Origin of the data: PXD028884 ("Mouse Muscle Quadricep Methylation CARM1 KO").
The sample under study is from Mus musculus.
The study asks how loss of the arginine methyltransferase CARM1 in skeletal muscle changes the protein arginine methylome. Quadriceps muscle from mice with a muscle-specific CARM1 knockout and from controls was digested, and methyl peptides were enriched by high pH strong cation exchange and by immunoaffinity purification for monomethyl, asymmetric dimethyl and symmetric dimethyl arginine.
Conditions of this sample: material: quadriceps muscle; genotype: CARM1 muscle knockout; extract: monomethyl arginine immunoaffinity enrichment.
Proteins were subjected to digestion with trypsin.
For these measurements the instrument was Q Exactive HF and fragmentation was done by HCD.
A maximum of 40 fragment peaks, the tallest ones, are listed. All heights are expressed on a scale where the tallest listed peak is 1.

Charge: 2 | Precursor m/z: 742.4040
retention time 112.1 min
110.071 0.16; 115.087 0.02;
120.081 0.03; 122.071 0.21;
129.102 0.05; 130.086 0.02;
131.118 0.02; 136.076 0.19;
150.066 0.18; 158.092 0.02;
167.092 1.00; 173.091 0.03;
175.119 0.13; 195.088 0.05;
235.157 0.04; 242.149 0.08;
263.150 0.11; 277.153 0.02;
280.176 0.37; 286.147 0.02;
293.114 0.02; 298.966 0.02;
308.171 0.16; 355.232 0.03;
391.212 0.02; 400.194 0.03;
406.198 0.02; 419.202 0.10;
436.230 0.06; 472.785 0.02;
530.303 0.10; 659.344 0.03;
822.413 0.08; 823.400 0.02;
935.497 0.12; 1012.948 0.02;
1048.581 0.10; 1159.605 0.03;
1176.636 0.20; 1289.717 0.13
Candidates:
1) (cam)-HLQIIYEINQR | low
2) H(cam)LQIIYEINQR | very low
The site of the modification is ambiguous.
Precursor neutral mass: 1482.793 Da
Explained peaks (first sequence):
m/z 110.071: imm. H
m/z 136.076: imm. Y
m/z 158.092: y(1)-NH3
m/z 167.092: a(1)
m/z 175.119: y(1)
m/z 195.088: b(1)
m/z 242.149: LQ internal
m/z 277.153: IY internal
m/z 280.176: a(2)
m/z 286.147: y(2)-NH3
m/z 293.114: YE internal
m/z 308.171: b(2)
m/z 355.232: LQI internal
m/z 400.194: y(3)-NH3
m/z 406.198: IYE internal
m/z 419.202: b(3)-NH3
m/z 436.230: b(3)
m/z 530.303: y(4)
m/z 659.344: y(5)
m/z 822.413: y(6)
m/z 935.497: y(7)
m/z 1048.581: y(8)
m/z 1159.605: y(9)-NH3
m/z 1176.636: y(9)
m/z 1289.717: y(10)